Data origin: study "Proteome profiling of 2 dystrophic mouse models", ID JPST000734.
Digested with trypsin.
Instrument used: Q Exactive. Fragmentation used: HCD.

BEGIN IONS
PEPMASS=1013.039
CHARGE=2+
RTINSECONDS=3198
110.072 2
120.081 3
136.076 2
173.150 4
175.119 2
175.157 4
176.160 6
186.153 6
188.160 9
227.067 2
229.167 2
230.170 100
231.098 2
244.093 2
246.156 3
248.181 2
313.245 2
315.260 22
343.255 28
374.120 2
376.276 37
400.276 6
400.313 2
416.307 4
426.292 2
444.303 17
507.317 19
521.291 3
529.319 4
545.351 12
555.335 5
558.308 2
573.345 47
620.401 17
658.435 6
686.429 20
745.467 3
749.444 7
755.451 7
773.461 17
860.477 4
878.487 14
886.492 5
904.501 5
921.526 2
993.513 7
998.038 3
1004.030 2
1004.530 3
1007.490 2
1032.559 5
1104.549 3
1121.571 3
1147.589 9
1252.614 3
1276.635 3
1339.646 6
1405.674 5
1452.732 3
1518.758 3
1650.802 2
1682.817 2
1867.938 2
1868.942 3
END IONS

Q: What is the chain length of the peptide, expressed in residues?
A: 13 residues.

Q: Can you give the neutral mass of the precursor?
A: It is 2024.063 Da, since (m/z − 1.00728) × 2 gives that value.

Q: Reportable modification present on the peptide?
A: Yes, it is modified: a TMT 6/10/11-plex tag on the N-terminus and a TMT 6/10/11-plex tag on K13.

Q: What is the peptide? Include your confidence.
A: [TMT6plex]-LTELSMQDEELMK[TMT6plex]
Confidence in the match: 99%

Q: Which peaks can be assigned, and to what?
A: 230.170: whole tag, 231.098: TE internal, 244.093: QD internal, 315.260: a1, 343.255: b1, 374.120: DEE internal, 376.276: y1, 416.307: a2, 426.292: b2-H2O, 444.303: b2, 507.317: y2, 545.351: a3, 555.335: b3-H2O, 573.345: b3, 620.401: y3, 658.435: a4, 686.429: b4, 745.467: a5, 749.444: y4, 755.451: b5-H2O, 773.461: b5, 860.477: y5-H2O, 878.487: y5, 886.492: b6-H2O, 904.501: b6, 993.513: y6, 1004.030: parent-H2O++, 1004.530: parent-NH3++, 1032.559: b7, 1104.549: y7-NH3, 1121.571: y7, 1147.589: b8, 1252.614: y8, 1276.635: b9, 1339.646: y9, 1405.674: b10, 1452.732: y10, 1518.758: b11, 1682.817: y12